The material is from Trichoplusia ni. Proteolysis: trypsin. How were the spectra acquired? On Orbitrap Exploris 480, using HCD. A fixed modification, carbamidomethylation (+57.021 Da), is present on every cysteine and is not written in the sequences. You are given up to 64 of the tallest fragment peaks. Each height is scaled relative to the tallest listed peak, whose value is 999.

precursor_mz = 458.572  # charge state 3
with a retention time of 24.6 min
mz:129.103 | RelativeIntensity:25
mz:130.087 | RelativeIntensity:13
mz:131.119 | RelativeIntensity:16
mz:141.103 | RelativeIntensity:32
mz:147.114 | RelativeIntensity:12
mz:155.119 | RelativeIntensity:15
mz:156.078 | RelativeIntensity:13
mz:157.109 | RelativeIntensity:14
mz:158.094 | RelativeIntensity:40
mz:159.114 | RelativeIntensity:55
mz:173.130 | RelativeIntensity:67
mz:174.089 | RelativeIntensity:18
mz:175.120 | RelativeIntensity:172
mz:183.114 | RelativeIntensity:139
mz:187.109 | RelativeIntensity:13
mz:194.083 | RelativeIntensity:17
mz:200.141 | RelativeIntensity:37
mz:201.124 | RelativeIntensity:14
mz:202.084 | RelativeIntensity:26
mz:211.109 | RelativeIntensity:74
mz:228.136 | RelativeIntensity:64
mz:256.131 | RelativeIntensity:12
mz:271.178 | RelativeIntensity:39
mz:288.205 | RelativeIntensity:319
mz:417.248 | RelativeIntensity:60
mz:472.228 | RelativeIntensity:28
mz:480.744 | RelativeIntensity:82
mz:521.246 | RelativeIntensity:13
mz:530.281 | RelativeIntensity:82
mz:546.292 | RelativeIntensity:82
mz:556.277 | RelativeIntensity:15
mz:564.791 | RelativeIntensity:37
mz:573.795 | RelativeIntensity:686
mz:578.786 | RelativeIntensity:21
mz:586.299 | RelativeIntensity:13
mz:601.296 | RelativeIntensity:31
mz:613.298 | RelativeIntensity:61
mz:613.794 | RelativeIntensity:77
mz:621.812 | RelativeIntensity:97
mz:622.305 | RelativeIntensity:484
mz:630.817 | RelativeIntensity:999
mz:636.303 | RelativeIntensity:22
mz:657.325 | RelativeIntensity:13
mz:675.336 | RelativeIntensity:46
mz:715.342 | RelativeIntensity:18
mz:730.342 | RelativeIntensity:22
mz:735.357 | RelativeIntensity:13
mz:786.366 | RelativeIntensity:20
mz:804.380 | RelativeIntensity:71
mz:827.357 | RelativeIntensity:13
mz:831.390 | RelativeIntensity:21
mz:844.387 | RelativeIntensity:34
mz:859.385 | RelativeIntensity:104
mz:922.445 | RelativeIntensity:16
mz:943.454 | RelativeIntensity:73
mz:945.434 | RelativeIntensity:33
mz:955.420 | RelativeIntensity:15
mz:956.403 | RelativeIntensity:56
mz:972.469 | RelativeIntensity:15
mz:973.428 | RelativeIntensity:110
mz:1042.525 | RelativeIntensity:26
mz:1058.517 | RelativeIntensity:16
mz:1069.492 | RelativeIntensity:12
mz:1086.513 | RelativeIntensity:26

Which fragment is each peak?
175.120: y1, 288.205: y2, 417.248: y3, 546.292: y4, 675.336: y5, 804.380: y6, 480.744: y7^2, 530.281: y8^2, 573.795: y9^2, 630.817: y10^2, 228.136: b2, 1086.513: b9, 157.109: y1-18, 158.094: y1-17, 271.178: y2-17, 657.325: y5-18, 786.366: y6-18, 943.454: y7-17, 472.228: y7-17^2, 1042.525: y8-17, 564.791: y9-18^2, 621.812: y10-18^2, 622.305: y10-17^2, 211.109: b2-17, 1069.492: b9-17, 200.141: a2, 1058.517: a9, 159.114: internal SV-28, 174.089: internal NS-28, 187.109: internal SV, 202.084: internal NS

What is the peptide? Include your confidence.
LNSVREEEELR - 0.99

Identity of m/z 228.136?
m/z 228.136 = b2; the first 2 residues (LN), charge 1+.

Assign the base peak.
The m/z 630.817 peak is y10^2, meaning the last 10 residues (NSVREEEELR), charge 2+.